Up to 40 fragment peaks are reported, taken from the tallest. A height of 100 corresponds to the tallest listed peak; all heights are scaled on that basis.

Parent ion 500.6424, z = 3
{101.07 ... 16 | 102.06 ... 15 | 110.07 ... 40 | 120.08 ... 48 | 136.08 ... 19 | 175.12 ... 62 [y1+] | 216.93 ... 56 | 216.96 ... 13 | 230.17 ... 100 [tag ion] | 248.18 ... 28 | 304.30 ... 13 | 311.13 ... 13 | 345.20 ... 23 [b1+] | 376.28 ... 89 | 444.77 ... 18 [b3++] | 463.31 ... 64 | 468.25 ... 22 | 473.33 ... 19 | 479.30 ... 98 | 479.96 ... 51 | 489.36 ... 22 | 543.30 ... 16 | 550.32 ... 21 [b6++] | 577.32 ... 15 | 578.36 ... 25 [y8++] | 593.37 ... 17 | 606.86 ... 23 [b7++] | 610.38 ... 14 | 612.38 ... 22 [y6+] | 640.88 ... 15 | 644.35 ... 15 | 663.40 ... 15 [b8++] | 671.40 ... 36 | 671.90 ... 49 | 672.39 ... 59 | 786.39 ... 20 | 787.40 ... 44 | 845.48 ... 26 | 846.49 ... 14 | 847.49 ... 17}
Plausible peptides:
  (tmt)-DWK(tmt)PGGIIR (fairly confident)
Mods: a TMT 6/10/11-plex tag on the N-terminus and a TMT 6/10/11-plex tag on K3 | Chemical formula: C64[13C]8H116N16[15N]2O16 | Calculated monoisotopic mass: 1498.9026 Da | Mass error: +1.9 ppm | Cleavages seen: 5 of 8 | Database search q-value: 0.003 | Observed mass: 1498.905 Da

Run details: Organism: Rattus norvegicus. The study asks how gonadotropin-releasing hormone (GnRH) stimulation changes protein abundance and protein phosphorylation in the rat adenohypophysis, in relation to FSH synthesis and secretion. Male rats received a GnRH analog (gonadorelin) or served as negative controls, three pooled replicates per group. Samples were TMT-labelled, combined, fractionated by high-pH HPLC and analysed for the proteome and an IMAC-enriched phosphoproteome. Digestion: trypsin. Precursors were fragmented using HCD; instrument: Q Exactive HF.